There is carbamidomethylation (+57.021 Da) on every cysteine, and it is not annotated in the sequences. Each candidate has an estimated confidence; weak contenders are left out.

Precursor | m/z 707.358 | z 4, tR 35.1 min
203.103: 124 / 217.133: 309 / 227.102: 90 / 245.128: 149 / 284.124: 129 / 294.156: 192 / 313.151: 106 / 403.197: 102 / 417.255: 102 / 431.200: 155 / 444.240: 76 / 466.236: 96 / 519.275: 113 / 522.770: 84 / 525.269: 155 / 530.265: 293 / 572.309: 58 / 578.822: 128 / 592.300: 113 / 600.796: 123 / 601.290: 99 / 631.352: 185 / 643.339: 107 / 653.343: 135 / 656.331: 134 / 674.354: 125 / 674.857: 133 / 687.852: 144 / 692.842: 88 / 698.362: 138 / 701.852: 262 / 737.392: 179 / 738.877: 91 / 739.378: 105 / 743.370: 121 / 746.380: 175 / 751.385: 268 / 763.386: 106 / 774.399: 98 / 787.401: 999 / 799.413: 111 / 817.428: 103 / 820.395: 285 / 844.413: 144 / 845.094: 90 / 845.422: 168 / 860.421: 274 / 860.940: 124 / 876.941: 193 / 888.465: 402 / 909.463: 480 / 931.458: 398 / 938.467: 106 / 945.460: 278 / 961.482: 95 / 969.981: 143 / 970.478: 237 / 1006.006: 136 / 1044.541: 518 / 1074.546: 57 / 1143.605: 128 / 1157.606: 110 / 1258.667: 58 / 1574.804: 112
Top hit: (carb)-LHHVSSLAWLDEHTLVTTSHDASVK
Probability: 0.99
Competing matches: nothing close
Molecular formula: C124H192N36O40
Calculated mass: 2825.4097 Da
Matched intensity: 33%
From protein: WD repeat-containing protein 1 (WDR1, O75083)
Organism: Homo sapiens
Measured neutral mass: 2825.403 Da
Residues the ladder does not order: L1-H2, V4-L7, D11-E12, D21-K25
Peak identities: 519.275 (y(5)), 656.331 (y(6)), 743.370 (y(7)), 844.413 (y(8)), 945.460 (y(9)), 1044.541 (y(10)), 522.770 (y(10)++), 1157.606 (y(11)), 1258.667 (y(12)), 698.362 (y(13)++), 820.395 (y(15)++), 876.941 (y(16)++), 969.981 (y(17)++), 799.413 (y(22)+++), 845.094 (y(23)+++), 294.156 (b(2)), 817.428 (b(7)), 888.465 (b(8)), 1074.546 (b(9)), 845.422 (y(23)+++ 13C), 970.478 (y(17)++ 13C)

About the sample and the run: Sampled organism(s): Homo sapiens. Recorded for this sample: run type: fraction series; strain: Hep3B; material: cells; health: hepatocellular carcinoma; method: Q Exactive, data-dependent LC-MS/MS; fraction: fraction 13. Fragmentation type: HCD.